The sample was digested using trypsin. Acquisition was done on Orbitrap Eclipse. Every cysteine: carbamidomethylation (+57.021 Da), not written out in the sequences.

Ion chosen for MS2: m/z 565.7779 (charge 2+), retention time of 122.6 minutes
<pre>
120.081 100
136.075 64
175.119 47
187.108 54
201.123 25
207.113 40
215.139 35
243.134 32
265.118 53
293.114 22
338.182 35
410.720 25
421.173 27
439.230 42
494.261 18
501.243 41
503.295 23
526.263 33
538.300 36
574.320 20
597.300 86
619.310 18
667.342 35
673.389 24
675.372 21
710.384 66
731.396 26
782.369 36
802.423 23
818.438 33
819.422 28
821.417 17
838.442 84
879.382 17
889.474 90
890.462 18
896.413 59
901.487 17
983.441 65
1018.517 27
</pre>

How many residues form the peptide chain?
The peptide has 9 residues.

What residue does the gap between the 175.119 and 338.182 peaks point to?
Taking the difference yields 163.063, in agreement with tyrosine (Y), residue mass 163.063.

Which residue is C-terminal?
Arginine (R).

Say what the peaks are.
175.12 is y1 +R | 338.18 is y2 +Y | 439.23 is y3 +T | 526.26 is y4 +S | 597.30 is y5 +A | 710.38 is y6 +I | 838.44 is y7 +Q | 293.11 is b2 +YE | 421.17 is b3 +Q | 821.42 is y7-NH3 | 410.72 is y7-H2O++ | 265.12 is a2 | 136.08 is immonium Y

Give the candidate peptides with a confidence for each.
YEQIASTYR
Posterior probability: 99%
Probable co-eluting peptide: FSNDEVTYR, 2+, precursor 565.76. Ions: 538.30 is y4 | 667.34 is y5 | 782.37 is y6 | 896.41 is y7 | 983.44 is y8